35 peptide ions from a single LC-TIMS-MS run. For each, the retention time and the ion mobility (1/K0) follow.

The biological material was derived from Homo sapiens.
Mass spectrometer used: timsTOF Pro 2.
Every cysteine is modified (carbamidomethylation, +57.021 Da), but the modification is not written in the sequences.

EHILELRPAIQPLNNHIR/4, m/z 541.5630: 60.9 min, 1/K0 0.887
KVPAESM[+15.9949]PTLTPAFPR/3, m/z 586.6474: 57.9 min, 1/K0 0.900
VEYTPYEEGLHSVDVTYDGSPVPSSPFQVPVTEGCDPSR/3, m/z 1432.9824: 88.1 min, 1/K0 1.223
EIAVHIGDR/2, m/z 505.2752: 56.5 min, 1/K0 0.877
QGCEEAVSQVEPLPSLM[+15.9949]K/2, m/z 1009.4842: 65.5 min, 1/K0 1.192
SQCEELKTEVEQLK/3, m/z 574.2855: 53.8 min, 1/K0 0.893
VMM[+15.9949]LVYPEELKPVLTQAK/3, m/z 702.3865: 80.3 min, 1/K0 0.999
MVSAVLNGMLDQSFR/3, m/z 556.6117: 85.3 min, 1/K0 0.891
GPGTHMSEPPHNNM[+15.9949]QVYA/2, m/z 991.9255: 37.5 min, 1/K0 1.146
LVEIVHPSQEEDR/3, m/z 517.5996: 44.1 min, 1/K0 0.871
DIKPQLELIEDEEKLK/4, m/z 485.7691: 70.1 min, 1/K0 0.847
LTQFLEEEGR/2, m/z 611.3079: 55.2 min, 1/K0 0.944
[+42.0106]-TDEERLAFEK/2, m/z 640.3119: 71.3 min, 1/K0 0.981
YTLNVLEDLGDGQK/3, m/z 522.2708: 80.5 min, 1/K0 0.823
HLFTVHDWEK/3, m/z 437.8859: 50.0 min, 1/K0 0.793
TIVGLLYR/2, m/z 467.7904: 67.3 min, 1/K0 0.860
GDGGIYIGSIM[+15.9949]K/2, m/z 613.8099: 57.2 min, 1/K0 0.956
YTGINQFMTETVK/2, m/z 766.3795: 68.9 min, 1/K0 1.046
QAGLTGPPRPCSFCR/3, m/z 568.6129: 47.8 min, 1/K0 0.875
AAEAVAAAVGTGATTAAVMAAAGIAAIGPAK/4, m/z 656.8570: 102.4 min, 1/K0 1.000
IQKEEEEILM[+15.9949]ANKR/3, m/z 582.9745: 37.9 min, 1/K0 0.905
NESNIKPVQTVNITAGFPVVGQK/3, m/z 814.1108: 74.2 min, 1/K0 0.990
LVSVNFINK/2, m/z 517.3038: 61.6 min, 1/K0 0.869
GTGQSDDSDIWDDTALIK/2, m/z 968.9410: 78.1 min, 1/K0 1.156
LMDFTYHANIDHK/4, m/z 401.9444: 53.7 min, 1/K0 0.761
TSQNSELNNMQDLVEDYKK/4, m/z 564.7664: 66.5 min, 1/K0 0.842
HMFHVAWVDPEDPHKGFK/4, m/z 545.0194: 58.0 min, 1/K0 0.907
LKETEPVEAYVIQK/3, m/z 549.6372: 55.5 min, 1/K0 0.857
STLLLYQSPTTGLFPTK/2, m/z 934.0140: 86.6 min, 1/K0 1.171
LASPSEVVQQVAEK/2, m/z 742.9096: 64.6 min, 1/K0 1.029
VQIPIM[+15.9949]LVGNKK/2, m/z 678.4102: 60.6 min, 1/K0 1.018
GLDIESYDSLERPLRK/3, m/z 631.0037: 62.5 min, 1/K0 0.904
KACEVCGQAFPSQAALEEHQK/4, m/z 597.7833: 47.1 min, 1/K0 0.927
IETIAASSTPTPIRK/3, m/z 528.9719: 46.8 min, 1/K0 0.890
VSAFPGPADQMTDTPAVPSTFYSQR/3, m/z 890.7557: 81.3 min, 1/K0 1.131